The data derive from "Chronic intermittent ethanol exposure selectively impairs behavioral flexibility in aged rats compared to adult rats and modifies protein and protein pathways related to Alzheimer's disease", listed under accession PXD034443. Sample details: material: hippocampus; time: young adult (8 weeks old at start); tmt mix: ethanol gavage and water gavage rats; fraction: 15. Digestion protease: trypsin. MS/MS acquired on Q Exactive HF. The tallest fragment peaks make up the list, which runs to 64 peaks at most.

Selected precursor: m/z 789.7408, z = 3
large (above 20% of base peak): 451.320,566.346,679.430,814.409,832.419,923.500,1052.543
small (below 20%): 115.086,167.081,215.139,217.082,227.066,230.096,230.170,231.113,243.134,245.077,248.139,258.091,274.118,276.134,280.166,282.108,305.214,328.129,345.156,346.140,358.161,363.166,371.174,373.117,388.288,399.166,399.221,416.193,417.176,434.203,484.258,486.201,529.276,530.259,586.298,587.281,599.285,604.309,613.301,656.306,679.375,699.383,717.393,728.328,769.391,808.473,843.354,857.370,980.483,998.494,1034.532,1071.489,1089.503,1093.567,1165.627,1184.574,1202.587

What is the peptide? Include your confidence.
QFSALGLDPC(cam)LLEDELDK(tmtpro) (confidence 0.99)

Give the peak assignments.
215.139 (internal-LE-CO), 217.082 (internal-ED-CO), 227.066 (internal-ED-H2O), 230.096 (internal-PC(cam)-CO), 243.134 (internal-LE), 245.077 (internal-ED), 248.139 (a2), 258.091 (internal-PC(cam)), 276.134 (b2), 305.214 (tag ion), 345.156 (b3-H2O), 346.140 (b3-NH3), 358.161 (internal-LED), 363.166 (b3), 371.174 (internal-PC(cam)L), 373.117 (internal-DPC(cam)), 399.221 (internal-LGLD), 416.193 (b4-H2O), 417.176 (b4-NH3), 434.203 (b4), 451.320 (y1), 484.258 (internal-PC(cam)LL), 486.201 (internal-LDPC(cam)), 529.276 (b5-H2O), 530.259 (b5-NH3), 566.346 (y2), 586.298 (b6-H2O), 587.281 (b6-NH3), 604.309 (b6), 613.301 (internal-PC(cam)LLE), 679.430 (y3), 699.383 (b7-H2O), 717.393 (b7), 728.328 (internal-PC(cam)LLED), 808.473 (y4), 814.409 (b8-H2O), 832.419 (b8), 923.500 (y5), 1034.532 (y6-H2O), 1052.543 (y6), 1071.489 (b10-H2O), 1089.503 (b10), 1165.627 (y7), 1184.574 (b11-H2O), 1202.587 (b11)

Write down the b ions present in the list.
b2, b3, b4, b6, b7, b8, b10 and b11.

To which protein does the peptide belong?
Sodium-dependent neutral amino acid transporter SLC6A17 (Slc6a17, P31662), residues 416 to 433.